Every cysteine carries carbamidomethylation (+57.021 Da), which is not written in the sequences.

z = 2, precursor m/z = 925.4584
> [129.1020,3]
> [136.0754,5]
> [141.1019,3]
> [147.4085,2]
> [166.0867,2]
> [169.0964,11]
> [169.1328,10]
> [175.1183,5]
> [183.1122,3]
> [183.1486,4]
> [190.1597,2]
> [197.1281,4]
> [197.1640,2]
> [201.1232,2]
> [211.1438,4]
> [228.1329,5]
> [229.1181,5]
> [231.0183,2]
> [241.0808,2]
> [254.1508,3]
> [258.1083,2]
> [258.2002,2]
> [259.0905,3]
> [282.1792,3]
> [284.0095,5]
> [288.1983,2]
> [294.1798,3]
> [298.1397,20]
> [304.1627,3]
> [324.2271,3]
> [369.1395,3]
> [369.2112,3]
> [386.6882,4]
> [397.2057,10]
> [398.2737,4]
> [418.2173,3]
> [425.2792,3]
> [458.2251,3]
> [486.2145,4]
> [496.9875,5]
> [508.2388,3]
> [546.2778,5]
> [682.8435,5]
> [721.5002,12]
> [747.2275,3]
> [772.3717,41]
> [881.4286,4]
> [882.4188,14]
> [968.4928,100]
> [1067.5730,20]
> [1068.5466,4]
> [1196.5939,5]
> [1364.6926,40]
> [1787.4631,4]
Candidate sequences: {"GAVEEPAEVPVPEQGWR": "near certain, 99%"}
Molecular formula: C82H124N22O27; Precursor mass error: +0.9 ppm; Bond coverage: 9 of 16; Source protein: Malonate--CoA ligase ACSF3, mitochondrial (ACSF3, Q4G176); Location: 177-193; Taxon: Homo sapiens; Precursor neutral mass: 1848.902 Da; Residues whose order the peaks leave open: G1-V3, P6-A7, P10-V11, P12-E13, G15-W16
Ions assigned: 175.1183: y_1 | 418.2173: y_3 | 546.2778: y_4 | 772.3717: y_6 | 968.4928: y_8 | 1067.5730: y_9 | 1196.5939: y_10 | 1364.6926: y_12 | 682.8435: y_12 2+ | 228.1329: b_3 | 486.2145: b_5 | 882.4188: b_9 | 458.2251: a_5 | 141.1019: internal-PA-CO | 169.0964: internal-PA | 169.1328: internal-VP-CO | 197.1281: internal-VP | 201.1232: internal-VE-CO | 229.1181: internal-VE | 241.0808: internal-EE-H2O | 258.1083: internal-EQ | 259.0905: internal-EE | 294.1798: internal-PVP | 298.1397: internal-EPA | 397.2057: internal-PAEV

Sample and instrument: The sample is from Homo sapiens. Fragmentation technique: HCD.